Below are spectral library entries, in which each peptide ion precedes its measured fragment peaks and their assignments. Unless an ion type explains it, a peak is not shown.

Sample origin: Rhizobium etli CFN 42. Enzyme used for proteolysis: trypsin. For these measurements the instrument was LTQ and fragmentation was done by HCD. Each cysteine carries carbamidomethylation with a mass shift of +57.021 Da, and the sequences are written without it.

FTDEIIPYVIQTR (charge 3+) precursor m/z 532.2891
120.082 [303] immonium F
136.077 [210] immonium Y
175.120 [211] y1+
217.083 [55] int. TD
221.129 [91] a2+
233.130 [293] int. PY-CO
243.135 [77] int. EI
245.078 [150] int. DE
249.125 [86] b2+
259.160 [65] y4++
261.125 [275] int. PY
276.168 [74] y2+
346.123 [102] int. TDE
358.162 [185] int. DEI
360.194 [108] int. PYV
364.152 [107] b3+
404.225 [248] y3+
438.753 [423] y7++
459.212 [137] int. TDEI
465.200 [65] a4+
475.185 [90] b4-H2O+
493.195 [351] b4+
517.312 [788] y4+
578.284 [198] a5+
588.270 [124] b5-H2O+
606.280 [289] b5+
616.381 [763] y5+
719.364 [165] b6+
779.445 [471] y6+
816.416 [68] b7+
876.498 [999] y7+
Certainty: 0.99